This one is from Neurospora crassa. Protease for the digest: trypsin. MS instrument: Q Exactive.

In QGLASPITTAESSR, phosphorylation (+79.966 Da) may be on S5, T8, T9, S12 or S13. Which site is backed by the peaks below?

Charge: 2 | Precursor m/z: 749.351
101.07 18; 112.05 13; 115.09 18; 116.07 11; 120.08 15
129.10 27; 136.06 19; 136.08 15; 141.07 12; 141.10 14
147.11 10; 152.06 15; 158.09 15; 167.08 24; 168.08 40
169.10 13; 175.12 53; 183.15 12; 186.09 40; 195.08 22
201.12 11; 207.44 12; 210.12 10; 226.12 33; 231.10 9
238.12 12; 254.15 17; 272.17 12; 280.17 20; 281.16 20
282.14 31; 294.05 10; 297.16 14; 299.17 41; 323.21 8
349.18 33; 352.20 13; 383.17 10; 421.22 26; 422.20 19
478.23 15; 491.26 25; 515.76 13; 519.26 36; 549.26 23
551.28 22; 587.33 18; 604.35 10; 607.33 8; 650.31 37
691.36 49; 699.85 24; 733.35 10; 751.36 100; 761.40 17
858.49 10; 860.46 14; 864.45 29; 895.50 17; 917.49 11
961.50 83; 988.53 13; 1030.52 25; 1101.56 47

With the modification at S5, the peptide reads QGLAS[+79.9663]PITTAESSR. Judged by y7+ at 751.36, y8+ at 864.45 and y9+ at 961.50, the fit is to S5 and not to T8. S5 accounts for y6+ at 650.31, y7+ at 751.36 and y9+ at 961.50, which T9 cannot do. Judged by y6+ at 650.31, y7+ at 751.36 and y9+ at 961.50, the fit is to S5 and not to S12.

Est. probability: 99%
Peak annotations:
101.07,a1+
158.09,a2+
168.08,b2-H2O+
175.12,y1+
186.09,b2+
281.16,b3-H2O+
282.14,b3-NH3+
299.17,b3+
349.18,y3+
352.20,b4-H2O+
478.23,y4+
515.76,y10-H3PO4++
549.26,y5+
551.28,y11-H3PO4++
650.31,y6+
733.35,y7-H2O+
751.36,y7+
864.45,y8+
961.50,y9+
1030.52,y10-H3PO4+
1101.56,y11-H3PO4+